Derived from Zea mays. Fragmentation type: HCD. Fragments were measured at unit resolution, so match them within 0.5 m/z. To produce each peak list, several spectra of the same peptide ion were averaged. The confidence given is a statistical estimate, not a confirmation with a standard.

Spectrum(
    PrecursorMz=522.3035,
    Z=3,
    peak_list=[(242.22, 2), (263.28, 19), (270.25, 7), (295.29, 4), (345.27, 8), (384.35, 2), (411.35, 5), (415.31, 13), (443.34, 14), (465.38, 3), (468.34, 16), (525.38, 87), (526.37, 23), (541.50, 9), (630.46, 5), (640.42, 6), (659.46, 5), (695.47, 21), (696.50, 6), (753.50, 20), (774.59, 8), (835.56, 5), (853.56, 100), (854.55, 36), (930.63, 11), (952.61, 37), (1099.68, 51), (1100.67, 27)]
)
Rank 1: VGIPVFVTGGIGGVHR - 0.99
Mods: none; Order taken from the database: V1-I3, P4-V5, T8-G9, G10-I11, V14-R16
Assignments: 853.56 (y(9)), 525.38 (y(5)), 1099.68 (y(11)), 952.61 (y(10)), 854.55 (y(9) isotope), 1100.67 (y(11) isotope), 526.37 (y(5) isotope), 695.47 (y(7)), 263.28 (y(5)++), 468.34 (y(4)), 541.50 (y(11)-H2O++), 270.25 (b(3)), 696.50 (y(7) isotope), 411.35 (y(3)), 835.56 (y(9)-H2O), 295.29 (y(2)-NH3), 242.22 (a(3))